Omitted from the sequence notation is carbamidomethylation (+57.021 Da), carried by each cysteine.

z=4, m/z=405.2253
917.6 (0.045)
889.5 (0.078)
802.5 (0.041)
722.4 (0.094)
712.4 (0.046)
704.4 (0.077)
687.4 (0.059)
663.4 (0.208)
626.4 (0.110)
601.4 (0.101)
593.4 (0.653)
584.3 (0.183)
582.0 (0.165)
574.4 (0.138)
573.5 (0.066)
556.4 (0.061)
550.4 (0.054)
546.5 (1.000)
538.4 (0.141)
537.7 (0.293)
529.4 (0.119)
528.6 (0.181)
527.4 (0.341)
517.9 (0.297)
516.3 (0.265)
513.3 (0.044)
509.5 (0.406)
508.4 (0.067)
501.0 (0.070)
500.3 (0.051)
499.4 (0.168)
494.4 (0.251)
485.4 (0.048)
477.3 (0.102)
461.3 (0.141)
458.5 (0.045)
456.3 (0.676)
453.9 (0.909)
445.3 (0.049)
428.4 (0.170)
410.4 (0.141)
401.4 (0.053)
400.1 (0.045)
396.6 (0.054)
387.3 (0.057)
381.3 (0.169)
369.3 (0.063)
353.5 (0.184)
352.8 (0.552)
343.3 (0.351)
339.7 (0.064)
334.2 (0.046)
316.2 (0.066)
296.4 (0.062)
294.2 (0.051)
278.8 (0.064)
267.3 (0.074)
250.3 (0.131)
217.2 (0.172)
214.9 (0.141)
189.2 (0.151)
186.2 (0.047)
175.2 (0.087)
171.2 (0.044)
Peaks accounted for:
  175.2 y1 +R
  296.4 y4++ +LFR
  704.4 y5 +L
  352.8 y5++
  410.4 y6++ +D
  453.9 y7++ +S
  517.9 y8++ +Q
  546.5 y9++ +G
  582.0 y10++ +A
  343.3 b3 +ARD
  456.3 b4 +L
  527.4 b5 +A
  584.3 b6 +G
  712.4 b7 +Q
  722.4 b13++
  461.3 y3-NH3
  574.4 y4-NH3
  802.5 y6-NH3
  428.4 a4
  499.4 a5
Putative peptide: ARDLAGQSDLLFRR
Chance of being right: 99%
PTMs: none; Formula: C69H116N24O21; Theoretical neutral mass: 1616.8747 Da; Mass error: -1.6 ppm; Explained intensity: 52%; Order taken from the database: A1-D3, L11-R13

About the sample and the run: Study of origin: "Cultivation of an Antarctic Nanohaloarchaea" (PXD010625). Recorded for this sample: run type: fraction series; organism: Candidatus Nanohaloarchaeum antarcticus with Halorubrum lacusprofundi (enrichment co-culture); material: cells (whole cell protein extract); extract: SDS-PAGE gel slice, in-gel trypsin digest; fraction: gel slice below 52 kDa. Digestion protease: trypsin. Instrument = Orbitrap Fusion Lumos. Fragment m/z values are accurate only to about 0.5.